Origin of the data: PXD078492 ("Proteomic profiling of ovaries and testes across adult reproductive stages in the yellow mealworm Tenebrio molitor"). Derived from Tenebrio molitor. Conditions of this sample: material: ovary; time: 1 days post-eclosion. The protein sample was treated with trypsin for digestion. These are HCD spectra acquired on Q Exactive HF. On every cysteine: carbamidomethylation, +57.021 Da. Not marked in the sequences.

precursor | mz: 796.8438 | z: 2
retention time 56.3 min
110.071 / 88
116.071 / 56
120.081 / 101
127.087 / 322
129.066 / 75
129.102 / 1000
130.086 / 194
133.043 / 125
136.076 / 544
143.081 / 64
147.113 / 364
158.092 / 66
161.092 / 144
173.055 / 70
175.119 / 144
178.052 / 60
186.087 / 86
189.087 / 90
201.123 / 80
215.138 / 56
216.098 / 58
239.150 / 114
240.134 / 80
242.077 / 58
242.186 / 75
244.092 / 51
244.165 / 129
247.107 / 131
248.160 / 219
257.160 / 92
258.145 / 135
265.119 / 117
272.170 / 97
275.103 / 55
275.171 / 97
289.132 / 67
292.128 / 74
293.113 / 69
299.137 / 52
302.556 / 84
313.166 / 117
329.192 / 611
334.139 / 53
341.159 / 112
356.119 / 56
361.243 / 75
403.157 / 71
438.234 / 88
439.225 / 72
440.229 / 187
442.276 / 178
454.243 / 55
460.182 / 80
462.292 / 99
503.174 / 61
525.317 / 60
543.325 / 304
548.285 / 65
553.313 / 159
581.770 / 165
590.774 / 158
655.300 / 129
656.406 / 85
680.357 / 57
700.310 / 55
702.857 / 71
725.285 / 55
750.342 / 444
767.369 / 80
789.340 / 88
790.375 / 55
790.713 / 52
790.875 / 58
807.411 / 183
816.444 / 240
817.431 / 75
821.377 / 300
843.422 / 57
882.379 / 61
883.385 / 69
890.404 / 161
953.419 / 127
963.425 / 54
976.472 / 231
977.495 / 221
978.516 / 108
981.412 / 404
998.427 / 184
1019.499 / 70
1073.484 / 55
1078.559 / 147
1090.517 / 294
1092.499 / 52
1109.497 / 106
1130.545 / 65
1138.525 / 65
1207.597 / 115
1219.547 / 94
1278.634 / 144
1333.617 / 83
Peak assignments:
- 175.119: y1+ +R
- 272.170: y2+ +P
- 329.192: y3+ +G
- 442.276: y4+ +I
- 543.325: y5+ +T
- 656.406: y6+ +L
- 816.444: y7+ +C
- 976.472: y8+ +C
- 1090.517: y9+ +N
- 1219.547: y10+ +E
- 1333.617: y11+ +N
- 173.055: b2+ +DG
- 503.174: b5+ +SNE
- 158.092: y1-NH3+
- 525.317: y5-H2O+
- 1073.484: y9-NH3+
- 242.077: b3-H2O+
- 356.119: b4-H2O+
- 133.043: imm. C(cam)
Proposed sequence: DGSNENCCLTIGPR 99%
Mods: only the fixed ones | Formula: C61H101N21O25S2 | Calculated mass: 1591.6719 Da | Mass error: +0.7 ppm | Explained intensity: 22% | Bond coverage: 12 of 13 | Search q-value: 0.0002
Probable co-eluting peptide: VREYSDACKAETGISEETLTK (3+, m/z 796.39): y1+ 147.113, y2+ 248.160, y3+ 361.243, y4+ 462.292, b4+ 548.285, b6+ 750.342, y7+ 807.411, b7+ 821.377, b8+ 981.412, y10+ 1078.559, b9+ 1109.497, y11+ 1207.597, y12+ 1278.634